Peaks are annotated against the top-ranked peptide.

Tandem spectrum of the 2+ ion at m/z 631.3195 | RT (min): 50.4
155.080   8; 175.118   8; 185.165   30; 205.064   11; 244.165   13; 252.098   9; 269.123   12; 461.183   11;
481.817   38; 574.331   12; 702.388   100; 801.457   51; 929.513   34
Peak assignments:
175.118,y1
205.064,b2
269.123,b3-64
461.183,b4
574.331,y5
702.388,y7
801.457,y8
929.513,y9
Ranked matches:
1. M(ox)GQQVAGGLTQR (prob. 0.99)
Molecular formula: C50H88N18O18S
Precursor error: -0.0 ppm
Share of listed intensity explained: 71%
Cleavages seen: 6 of 11
Measured neutral mass: 1260.624 Da

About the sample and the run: Hand-picked colonies rinsed in filtered seawater, collected on 0.2 µm filters and flash frozen; SDS protein extraction, tube-gel trypsin digestion; 4 h C18 nanoLC gradient on a Q Exactive HF, MS1 m/z 380-1280, data-dependent acquisition. The sample: organism: Trichodesmium; material: colonies of mixed morphology; setting: open ocean surface, subtropical Atlantic; extract: SDS protein extract, tryptic digest. The proteins were cleaved with trypsin. For these measurements the instrument was Q Exactive HF.